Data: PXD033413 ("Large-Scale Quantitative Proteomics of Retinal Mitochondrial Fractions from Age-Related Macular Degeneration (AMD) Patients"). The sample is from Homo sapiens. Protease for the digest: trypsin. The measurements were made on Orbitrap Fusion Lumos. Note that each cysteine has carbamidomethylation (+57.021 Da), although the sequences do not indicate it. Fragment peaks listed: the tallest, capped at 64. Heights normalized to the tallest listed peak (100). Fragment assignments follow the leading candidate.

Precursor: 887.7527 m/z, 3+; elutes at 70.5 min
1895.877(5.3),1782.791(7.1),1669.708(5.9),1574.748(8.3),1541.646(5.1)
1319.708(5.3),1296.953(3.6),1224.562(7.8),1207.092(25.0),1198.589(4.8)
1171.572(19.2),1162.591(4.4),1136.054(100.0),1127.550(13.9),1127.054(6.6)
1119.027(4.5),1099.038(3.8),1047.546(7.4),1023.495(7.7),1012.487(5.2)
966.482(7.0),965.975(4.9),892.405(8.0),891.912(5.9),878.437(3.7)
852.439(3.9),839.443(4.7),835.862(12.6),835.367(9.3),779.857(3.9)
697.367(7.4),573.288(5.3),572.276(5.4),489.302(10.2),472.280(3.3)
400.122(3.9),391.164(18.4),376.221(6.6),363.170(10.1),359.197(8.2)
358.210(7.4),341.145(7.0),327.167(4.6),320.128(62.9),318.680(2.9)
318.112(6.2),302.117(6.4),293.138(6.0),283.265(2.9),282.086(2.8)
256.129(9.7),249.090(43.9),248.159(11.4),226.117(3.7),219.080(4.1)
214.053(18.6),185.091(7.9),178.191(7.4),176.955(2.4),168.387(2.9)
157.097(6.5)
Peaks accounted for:
| m/z | ion |
|---|---|
| 248.16 | y2 +TK |
| 376.22 | y3 +Q |
| 489.30 | y4 +L |
| 1047.55 | y9 |
| 1162.59 | y10 +D |
| 1574.75 | y14 |
| 965.98 | y17²⁺ +SLR |
| 1023.50 | y18²⁺ +D |
| 1136.05 | y20²⁺ +PQ |
| 1171.57 | y21²⁺ +A |
| 1207.09 | y22²⁺ +A |
| 249.09 | b2 +TM(+15.99) |
| 320.13 | b3 +A |
| 391.16 | b4 +A |
| 358.21 | y3-H2O |
| 359.20 | y3-NH3 |
| 472.28 | y4-NH3 |
| 573.29 | y10-NH3²⁺ |
| 1127.05 | y20-H2O²⁺ |
| 1127.55 | y20-NH3²⁺ |
| 1198.59 | y22-NH3²⁺ |
| 185.09 | b2-CH4SO |
| 256.13 | b3-CH4SO |
| 302.12 | b3-H2O |
| 327.17 | b4-CH4SO |
| 1224.56 | b12-NH3 |
| 1782.79 | b17-H2O |
| 363.17 | a4 |
| 219.08 | int. M(+15.99)A |
| 226.12 | int. PQ |
| 318.11 | int. EGM |
| 341.15 | int. PQD |
| 697.37 | int. PQDSLR |
| 966.48 | y17²⁺ M+1 |
Best hit: TM(+15.99)AAPQDSLRPGEEDEGMQLLQTK (confidence 90%)
PTMs: oxidation on M2 | Formula: C109H181N31O42S2 | Intensity explained: 75% | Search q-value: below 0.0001 | From protein: Receptor for retinol uptake STRA6 (STRA6, Q9BX79) | Organism: Homo sapiens